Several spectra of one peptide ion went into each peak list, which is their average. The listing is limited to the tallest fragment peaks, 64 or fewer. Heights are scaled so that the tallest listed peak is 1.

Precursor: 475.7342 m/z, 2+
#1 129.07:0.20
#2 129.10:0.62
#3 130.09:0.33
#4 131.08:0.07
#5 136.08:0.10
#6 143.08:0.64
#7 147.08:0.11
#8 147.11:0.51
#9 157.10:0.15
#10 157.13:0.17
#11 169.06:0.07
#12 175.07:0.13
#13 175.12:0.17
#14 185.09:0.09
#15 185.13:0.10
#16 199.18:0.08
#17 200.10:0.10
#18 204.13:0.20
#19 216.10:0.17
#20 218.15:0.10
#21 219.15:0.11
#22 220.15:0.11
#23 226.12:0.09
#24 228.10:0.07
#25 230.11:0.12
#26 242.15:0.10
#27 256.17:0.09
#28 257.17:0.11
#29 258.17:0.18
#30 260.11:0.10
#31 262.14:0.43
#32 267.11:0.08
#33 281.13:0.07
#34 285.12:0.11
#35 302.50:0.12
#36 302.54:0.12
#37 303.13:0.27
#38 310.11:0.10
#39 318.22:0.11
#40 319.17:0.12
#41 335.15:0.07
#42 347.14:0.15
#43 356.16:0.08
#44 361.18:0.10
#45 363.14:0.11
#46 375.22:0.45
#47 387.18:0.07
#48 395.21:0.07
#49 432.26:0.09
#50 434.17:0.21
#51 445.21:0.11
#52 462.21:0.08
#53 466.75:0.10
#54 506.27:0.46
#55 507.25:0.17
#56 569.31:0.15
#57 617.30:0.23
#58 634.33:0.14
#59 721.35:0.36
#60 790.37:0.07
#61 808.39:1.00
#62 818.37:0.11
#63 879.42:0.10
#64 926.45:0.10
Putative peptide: AASSQMLDK - 0.99
Molecular formula: C38H67N11O15S
Monoisotopic mass: 949.4539 Da
Backbone bonds with an ion: 8 of 8
Order taken from the database: none
Annotation: {"147.11": "y1", "262.14": "y2", "375.22": "y3", "506.27": "y4", "634.33": "y5", "721.35": "y6", "361.18": "y6++", "808.39": "y7", "879.42": "y8", "143.08": "b2", "230.11": "b3", "445.21": "b5", "129.10": "y1-H2O", "130.09": "y1-NH3", "617.30": "y5-NH3", "790.37": "y7-H2O", "147.08": "internal-SS-CO", "175.07": "internal-SS", "216.10": "internal-SQ", "260.11": "internal-QM", "285.12": "internal-SSQ-H2O", "303.13": "internal-SSQ", "347.14": "internal-SQM", "434.17": "internal-SSQM"}

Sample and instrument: Species sampled: Escherichia coli. For these spectra the fragmentation method was HCD.